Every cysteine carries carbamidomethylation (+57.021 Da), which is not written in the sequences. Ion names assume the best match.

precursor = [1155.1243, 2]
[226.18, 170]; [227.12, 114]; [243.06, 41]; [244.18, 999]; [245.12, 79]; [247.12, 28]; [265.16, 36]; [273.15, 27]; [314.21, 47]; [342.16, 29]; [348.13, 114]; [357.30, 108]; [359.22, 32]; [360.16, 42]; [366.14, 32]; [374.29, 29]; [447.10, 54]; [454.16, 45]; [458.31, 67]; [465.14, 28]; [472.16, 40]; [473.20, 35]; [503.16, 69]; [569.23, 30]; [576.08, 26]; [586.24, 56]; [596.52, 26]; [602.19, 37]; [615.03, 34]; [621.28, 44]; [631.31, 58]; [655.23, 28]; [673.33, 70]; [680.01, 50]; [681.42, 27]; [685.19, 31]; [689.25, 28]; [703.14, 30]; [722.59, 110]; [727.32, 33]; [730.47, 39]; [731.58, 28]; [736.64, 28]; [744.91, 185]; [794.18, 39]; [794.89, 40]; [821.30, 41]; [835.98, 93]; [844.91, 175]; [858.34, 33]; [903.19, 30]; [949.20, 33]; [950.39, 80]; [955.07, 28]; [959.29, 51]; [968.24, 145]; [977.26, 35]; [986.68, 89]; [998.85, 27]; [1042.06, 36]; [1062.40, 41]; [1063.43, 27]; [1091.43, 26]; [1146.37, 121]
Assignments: y2-H2O at 226.18 | y2 at 244.18 | b3 at 314.21 | y3 at 357.30 | b5-H2O at 454.16 | y4 at 458.31 | b5 at 472.16 | b6-NH3 at 569.23 | b6 at 586.24 | y5 at 621.28 | b7-H2O at 655.23 | b7 at 673.33 | y6 at 722.59 | b8-NH3 at 727.32 | b14++ at 744.91 | b16-H2O++ at 835.98 | b16++ at 844.91 | b9 at 858.34 | y8 at 950.39 | b10 at 986.68 | precursor-H2O++ at 1146.37
Best hit: LISSANSANKPYIEVTYTIPK
Estimated probability: 0.99
Modifications: none; Chemical formula: C105H169N25O33; Explained intensity: 59%; Protein: tRNA nuclease WapA (wapA, Q07833); Species: Bacillus subtilis; Residues the ladder does not order: L1-S3, S4-A5, A8-N9, P11-I13, P20-K21

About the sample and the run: Taxon: Bacillus subtilis subsp. subtilis NCIB 3610 = ATCC 6051 = DSM 10. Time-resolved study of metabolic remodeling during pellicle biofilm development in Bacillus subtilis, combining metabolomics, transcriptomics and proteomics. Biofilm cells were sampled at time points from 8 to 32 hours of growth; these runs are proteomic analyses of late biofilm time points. Sample details: strain: NCIB 3610; material: pellicle biofilm cells; time: 32 h. Protease: trypsin. Which fragmentation method? HCD. Expect fragment mass errors of up to 0.5 m/z.